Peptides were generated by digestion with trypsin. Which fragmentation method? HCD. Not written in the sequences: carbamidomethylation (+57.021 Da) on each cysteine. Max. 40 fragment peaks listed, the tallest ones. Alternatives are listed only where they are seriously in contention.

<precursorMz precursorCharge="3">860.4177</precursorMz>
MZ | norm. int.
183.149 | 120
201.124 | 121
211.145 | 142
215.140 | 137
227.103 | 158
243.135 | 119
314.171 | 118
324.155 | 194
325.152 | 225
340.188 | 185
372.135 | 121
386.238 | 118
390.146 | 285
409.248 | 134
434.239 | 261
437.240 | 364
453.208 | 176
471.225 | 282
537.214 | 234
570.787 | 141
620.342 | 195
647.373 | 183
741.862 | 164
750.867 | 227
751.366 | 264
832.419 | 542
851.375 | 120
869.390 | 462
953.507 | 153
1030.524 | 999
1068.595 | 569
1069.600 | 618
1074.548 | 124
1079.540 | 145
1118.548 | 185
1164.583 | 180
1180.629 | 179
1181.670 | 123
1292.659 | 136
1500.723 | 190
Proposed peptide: TSDEPPEIPLPSGTQPTPDSVWTK
Probability correct: 90%
Monoisotopic mass: 2578.2439 Da
Precursor mass error: -4.9 ppm
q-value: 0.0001
Precursor neutral mass: 2578.231 Da
Labelled peaks:
- y3+, 434.239
- y5+, 620.342
- y7+, 832.419
- y9+, 1030.524
- y14+, 1500.723
- y14++, 750.867
- b8+, 869.390
- b10+, 1079.540
- y10-H2O++, 570.787
- y14-H2O++, 741.862
- b8-H2O+, 851.375
- int EPP, 324.155
- int PEI, 340.188
- int PPEI, 437.240
- int PPEIPL, 647.373
- y14++ isotope, 751.366